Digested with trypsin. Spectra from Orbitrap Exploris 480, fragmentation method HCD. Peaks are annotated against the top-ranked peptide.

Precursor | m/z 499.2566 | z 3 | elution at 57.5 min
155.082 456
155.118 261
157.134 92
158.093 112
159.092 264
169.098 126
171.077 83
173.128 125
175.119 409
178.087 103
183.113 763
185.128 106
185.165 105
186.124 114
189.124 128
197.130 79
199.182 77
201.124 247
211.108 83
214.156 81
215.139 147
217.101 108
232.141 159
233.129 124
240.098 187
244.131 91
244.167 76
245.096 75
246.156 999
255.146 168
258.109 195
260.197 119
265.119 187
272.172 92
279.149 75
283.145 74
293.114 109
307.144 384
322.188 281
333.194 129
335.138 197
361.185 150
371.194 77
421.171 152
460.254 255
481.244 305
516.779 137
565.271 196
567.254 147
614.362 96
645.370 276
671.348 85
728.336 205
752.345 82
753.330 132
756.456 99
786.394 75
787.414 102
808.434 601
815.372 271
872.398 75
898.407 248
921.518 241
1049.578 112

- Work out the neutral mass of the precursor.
  M = (m/z − 1.00728) × 3 = 1494.748 Da.

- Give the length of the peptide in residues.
  12 residues.

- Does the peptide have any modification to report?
  Yes, carbamidomethylation on K8.

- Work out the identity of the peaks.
  246.156 [y2]; 808.434 [y6]; 155.082 [b2]; 175.119 [y1]; 645.370 [y5]; 460.254 [y4]; 921.518 [y7]; 421.171 [int(YEQ)]; 361.185 [y3]; 516.779 [y8-NH3++]; 1049.578 [y8]; 158.093 [y1-NH3]; 671.348 [y10++]; 371.194 [int(EQI)]

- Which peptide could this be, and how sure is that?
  {"GPYEQIYK[+57.0215]VDAR": "90%"}

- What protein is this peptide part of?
  Serine protease nudel (692672, A0A8R2C6P3), residues 1577 to 1588; it is shared, with other genes numbering 1.

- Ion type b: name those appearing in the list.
  b2.

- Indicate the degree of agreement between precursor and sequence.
  The mass error is +0.9 ppm, as the calculated m/z is 499.2562.